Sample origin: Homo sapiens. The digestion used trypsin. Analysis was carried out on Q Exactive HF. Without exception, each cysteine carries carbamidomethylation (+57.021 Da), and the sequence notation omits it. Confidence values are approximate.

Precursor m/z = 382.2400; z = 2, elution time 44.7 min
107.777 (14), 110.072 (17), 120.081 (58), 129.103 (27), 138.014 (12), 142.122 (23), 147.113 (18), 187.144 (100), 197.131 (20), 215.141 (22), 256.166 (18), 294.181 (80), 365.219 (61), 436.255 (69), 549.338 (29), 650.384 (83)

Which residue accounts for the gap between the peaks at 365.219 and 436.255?
Difference 71.036, in line with alanine (A) (residue mass 71.037).

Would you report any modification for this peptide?
The answer is no.

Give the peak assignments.
120.081 (immonium F), 129.103 (y(1)-H2O), 147.113 (y(1)), 187.144 (a(2)), 197.131 (b(2)-H2O), 215.141 (b(2)), 256.166 (internal-LAA), 294.181 (y(2)), 365.219 (y(3)), 436.255 (y(4)), 549.338 (y(5)), 650.384 (y(6))

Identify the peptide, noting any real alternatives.
ITLAAFK
Posterior probability: 0.99